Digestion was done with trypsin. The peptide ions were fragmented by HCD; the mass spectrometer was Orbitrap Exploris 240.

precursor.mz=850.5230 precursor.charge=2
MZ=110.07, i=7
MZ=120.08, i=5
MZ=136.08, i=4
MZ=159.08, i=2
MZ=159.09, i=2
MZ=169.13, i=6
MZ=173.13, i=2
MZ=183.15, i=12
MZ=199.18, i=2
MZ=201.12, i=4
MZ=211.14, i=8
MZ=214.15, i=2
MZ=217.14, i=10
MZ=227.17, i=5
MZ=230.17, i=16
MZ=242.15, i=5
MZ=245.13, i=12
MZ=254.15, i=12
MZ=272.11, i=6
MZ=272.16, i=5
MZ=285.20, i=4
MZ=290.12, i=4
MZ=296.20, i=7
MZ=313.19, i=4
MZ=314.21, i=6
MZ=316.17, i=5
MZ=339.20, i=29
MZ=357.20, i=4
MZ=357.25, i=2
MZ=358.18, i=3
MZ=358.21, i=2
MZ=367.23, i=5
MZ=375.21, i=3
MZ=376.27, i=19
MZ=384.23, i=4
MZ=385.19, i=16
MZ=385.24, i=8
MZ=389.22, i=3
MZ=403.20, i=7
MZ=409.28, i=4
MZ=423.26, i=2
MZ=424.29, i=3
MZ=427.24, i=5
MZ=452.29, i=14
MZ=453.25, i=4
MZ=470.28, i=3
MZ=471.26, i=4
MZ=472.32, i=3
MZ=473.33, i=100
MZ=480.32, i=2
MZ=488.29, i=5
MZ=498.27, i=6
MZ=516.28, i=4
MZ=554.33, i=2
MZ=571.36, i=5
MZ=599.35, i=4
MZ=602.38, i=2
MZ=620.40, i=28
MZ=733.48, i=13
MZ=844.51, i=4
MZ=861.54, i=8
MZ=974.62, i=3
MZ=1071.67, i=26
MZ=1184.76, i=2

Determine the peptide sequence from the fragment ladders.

At charge 2+, a precursor m/z of 850.5230 gives a neutral mass of 1699.031 Da.

Reading from the C-terminal end, the y series starts at water plus a proton (19.018):
y1 376.27: +357.25 = K(+229.16)
y2 473.33: +97.06 = P
y3 620.40: +147.07 = F
y4 733.48: +113.08 = L/I
y5 861.54: +128.06 = Q
y6 974.62: +113.08 = L/I
y7 1071.67: +97.05 = P
y8 1184.76: +113.09 = L/I
Delta mass, final y ion to intact peptide (MH+): 515.28 = a gap, left open

The b ions, taken from the N-terminus, build up from a proton (1.007):
b2 245.13: +244.12 = tentatively F + P, or L/I + M, order unknown
b3 316.17: +71.04 = A
b4 403.20: +87.03 = S
b5 516.28: +113.08 = L/I

Combined: (244.12 Da)ASLLPLQLFPK(tmt). These steps give only the mass of each gap. Any L could be I.

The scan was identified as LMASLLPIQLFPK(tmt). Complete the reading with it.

244.12 Da is LM, whose residues add up to 244.125.
Calculated mass 1699.031 Da; observed 1699.031 Da.

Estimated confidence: almost certain
Peaks accounted for: {"376.27": "y1", "473.33": "y2", "620.40": "y3", "733.48": "y4", "861.54": "y5", "974.62": "y6", "1071.67": "y7", "1184.76": "y8", "245.13": "b2", "316.17": "b3", "403.20": "b4", "516.28": "b5", "602.38": "y3-H2O", "844.51": "y5-NH3", "385.19": "b4-H2O", "498.27": "b5-H2O", "217.14": "a2", "375.21": "a4", "488.29": "a5", "159.08": "AS internal", "173.13": "SL-CO internal", "183.15": "LP-CO internal", "199.18": "LL-CO internal", "201.12": "SL internal", "211.14": "LP internal", "214.15": "IQ-CO internal", "227.17": "LL internal", "242.15": "IQ internal", "254.15": "ASL-H2O internal", "272.11": "MAS-H2O internal", "272.16": "ASL internal", "290.12": "MAS internal", "296.20": "SLL-H2O internal", "314.21": "SLL internal", "339.20": "PIQ internal", "358.21": "LFP internal", "385.24": "ASLL internal", "389.22": "QLF internal", "452.29": "LPIQ internal", "599.35": "PIQLF internal", "120.08": "imm. F", "230.17": "whole tag"}